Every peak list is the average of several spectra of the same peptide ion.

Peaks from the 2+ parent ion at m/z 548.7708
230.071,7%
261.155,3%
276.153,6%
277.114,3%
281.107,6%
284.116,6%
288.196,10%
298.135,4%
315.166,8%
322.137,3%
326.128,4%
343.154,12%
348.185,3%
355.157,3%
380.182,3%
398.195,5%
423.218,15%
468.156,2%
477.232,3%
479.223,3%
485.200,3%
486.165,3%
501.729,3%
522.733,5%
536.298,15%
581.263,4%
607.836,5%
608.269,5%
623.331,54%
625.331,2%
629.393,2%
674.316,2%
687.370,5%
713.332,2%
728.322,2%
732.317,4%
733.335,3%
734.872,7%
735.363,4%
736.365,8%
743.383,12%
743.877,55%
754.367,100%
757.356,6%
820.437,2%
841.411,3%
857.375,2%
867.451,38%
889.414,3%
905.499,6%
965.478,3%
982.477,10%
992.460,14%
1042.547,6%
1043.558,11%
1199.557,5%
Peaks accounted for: 276.15: y2 +EK, 423.22: y3 +F, 536.30: y4 +L, 623.33: y5 +S, 754.37: y6 +M, 867.45: y7 +I, 982.48: y8 +D, 230.07: b2 +ND, 343.15: b3 +I, 674.32: b6 +MSL, 736.37: y6-H2O, 326.13: b3-NH3, 315.17: a3, 261.16: internal LF, 277.11: internal FE, 348.19: internal SLF, 477.23: internal SLFE, 479.22: internal MSLF
Candidate sequences: {"NDIMSLFEK": "99%"}
Elemental formula: C48H77N11O16S; Cleavages seen: 7 of 8; Residues whose order the peaks leave open: E8-K9

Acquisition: The sample material stems from Zea mays. Method used for fragmentation: CID.